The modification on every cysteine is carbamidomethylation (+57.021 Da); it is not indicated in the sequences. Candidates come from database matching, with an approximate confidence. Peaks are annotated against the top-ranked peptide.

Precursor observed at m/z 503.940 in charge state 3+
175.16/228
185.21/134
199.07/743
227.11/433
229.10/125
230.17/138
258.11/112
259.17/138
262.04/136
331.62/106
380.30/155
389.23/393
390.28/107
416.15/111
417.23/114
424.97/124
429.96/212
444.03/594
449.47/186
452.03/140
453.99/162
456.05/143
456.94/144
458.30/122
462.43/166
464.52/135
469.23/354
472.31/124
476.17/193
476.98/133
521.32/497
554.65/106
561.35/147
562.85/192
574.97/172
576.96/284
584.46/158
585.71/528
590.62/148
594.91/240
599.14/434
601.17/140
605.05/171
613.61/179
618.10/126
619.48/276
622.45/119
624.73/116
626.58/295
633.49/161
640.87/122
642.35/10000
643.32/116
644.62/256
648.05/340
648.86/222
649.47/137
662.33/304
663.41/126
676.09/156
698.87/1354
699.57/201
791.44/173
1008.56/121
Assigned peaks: none made
Peptide call: unidentified
Precursor neutral mass: 1508.798 Da

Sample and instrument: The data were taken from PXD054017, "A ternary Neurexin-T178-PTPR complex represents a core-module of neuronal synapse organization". The study's record names Mus musculus and Rattus norvegicus. Sample conditions: material: brain membrane fraction; genotype: NRX3 knockout; treatment: affinity purification with anti-NRX3; method: Orbitrap Elite, CID top10. The proteins had been digested by trypsin. MS/MS fragmentation: CID. Low-resolution MS/MS; allow 0.5 m/z on fragment masses.